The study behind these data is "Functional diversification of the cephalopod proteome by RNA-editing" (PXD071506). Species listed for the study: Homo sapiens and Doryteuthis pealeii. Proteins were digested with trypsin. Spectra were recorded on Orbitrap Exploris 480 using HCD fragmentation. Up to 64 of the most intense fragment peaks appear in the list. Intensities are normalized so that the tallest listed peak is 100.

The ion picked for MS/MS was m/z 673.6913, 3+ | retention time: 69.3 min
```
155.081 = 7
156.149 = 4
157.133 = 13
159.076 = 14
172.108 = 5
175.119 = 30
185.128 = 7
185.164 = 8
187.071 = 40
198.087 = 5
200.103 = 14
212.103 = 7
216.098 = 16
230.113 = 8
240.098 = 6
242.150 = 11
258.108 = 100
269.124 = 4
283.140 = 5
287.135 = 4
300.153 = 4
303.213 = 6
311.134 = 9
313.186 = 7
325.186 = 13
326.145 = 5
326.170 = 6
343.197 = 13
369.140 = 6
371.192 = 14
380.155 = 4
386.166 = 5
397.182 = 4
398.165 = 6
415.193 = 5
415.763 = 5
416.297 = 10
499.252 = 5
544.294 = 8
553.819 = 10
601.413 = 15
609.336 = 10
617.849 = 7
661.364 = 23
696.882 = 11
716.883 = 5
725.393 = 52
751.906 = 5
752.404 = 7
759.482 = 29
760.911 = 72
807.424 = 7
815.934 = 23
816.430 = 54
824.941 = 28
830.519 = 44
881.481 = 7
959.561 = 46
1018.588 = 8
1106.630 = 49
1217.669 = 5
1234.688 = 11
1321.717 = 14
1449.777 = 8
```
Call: ADALQAGASQFEASAGKLKR - 99%
Modified residues: none; Formula: C86H143N27O29; Neutral mass: 2018.052 Da; Stretches of unproven order: A1-D2, S14-A15, G16-K17
Peak labels:
y1	175.119
y2	303.213
y3	416.297
y5	601.413
y7	759.482
y8	830.519
y8++	415.763
y9	959.561
y10	1106.630
y10++	553.819
y11	1234.688
y11++	617.849
y12	1321.717
y12++	661.364
y13++	696.882
y14	1449.777
y14++	725.393
y15++	760.911
y16++	824.941
y17++	881.481
b2	187.071
b3	258.108
b4	371.192
b5	499.252
y11-NH3	1217.669
y11-NH3++	609.336
y14-NH3++	716.883
y15-H2O++	751.906
y15-NH3++	752.404
y16-H2O++	815.934
y16-NH3++	816.430
b3-H2O	240.098
a2	159.076
a3	230.113
a4	343.197
int(AL-CO)	157.133
int(QA-CO)	172.108
int(AL)	185.128
int(SQ-H2O)	198.087
int(QA)	200.103
int(SQ)	216.098
int(LQ)	242.150
int(ASQ-H2O)	269.124
int(ASQ)	287.135
int(DAL)	300.153
int(ALQ)	313.186